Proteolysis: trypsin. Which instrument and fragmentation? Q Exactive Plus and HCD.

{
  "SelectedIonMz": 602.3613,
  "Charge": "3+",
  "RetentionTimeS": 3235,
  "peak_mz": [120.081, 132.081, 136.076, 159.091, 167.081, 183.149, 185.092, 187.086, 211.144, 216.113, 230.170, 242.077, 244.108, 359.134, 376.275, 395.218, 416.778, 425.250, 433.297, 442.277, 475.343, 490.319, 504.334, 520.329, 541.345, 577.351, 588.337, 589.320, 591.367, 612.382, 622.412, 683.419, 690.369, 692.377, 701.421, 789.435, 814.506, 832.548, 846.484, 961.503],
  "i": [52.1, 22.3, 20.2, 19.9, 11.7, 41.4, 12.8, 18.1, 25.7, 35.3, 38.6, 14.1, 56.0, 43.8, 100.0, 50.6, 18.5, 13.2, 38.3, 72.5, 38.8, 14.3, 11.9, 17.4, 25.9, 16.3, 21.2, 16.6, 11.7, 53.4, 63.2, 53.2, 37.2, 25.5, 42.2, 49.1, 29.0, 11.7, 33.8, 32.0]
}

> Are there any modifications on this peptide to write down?
Yes, this peptide carries a TMT 6/10/11-plex tag on the N-terminus and a TMT 6/10/11-plex tag on K12.

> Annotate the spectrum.
y1	376.28
y2	475.34
y3	622.41
y5	832.55
y5++	416.78
b3	589.32
b4	690.37
b5	789.44
imm. F	120.08
whole tag	230.17

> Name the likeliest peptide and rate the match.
{"[+229.1629]-IMDTVPSPIFVK[+229.1629]": 0.99}

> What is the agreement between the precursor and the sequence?
The theoretical m/z is 602.3598, which gives an error of +2.6 ppm.

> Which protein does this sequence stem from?
histidine kinase (DQK91_00690, A0A6P1ZL03), residues 466 to 477.